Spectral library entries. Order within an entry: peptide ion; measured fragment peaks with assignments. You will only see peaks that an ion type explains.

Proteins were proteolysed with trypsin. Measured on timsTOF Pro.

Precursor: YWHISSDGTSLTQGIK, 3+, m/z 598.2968
317.213 : 29.1 "y3+"
445.194 : 10.2 "b7++"
445.275 : 32.7 "y4+"
487.212 : 39.3 "b3+"
546.325 : 80.5 "y5+"
592.293 : 14.5 "p-H2O+++"
659.404 : 23.5 "y6+"
669.304 : 15.0 "b5-H2O+"
746.437 : 100.0 "y7+"
847.480 : 10.0 "y8+"
889.385 : 18.4 "b7+"
904.509 : 17.3 "y9+"
1029.435 : 26.7 "b9-H2O+"
Estimated confidence: confident, 99%

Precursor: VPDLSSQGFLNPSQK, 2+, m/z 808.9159
312.153 : 4.1 "b3+"
459.251 : 19.3 "y4+"
512.268 : 3.7 "b5+"
573.307 : 3.1 "y5+"
653.338 : 3.3 "y12++"
686.386 : 4.2 "y6+"
710.345 : 5.4 "b7-NH3+"
800.412 : 13.4 "p-NH3++"
833.445 : 7.0 "y7+"
890.470 : 13.3 "y8+"
931.457 : 8.9 "b9+"
1105.557 : 8.7 "y10+"
1192.594 : 3.9 "y11+"
1517.759 : 42.6 "y14+"
1616.825 : 100.0 "p+"
Estimated confidence: confident, 99%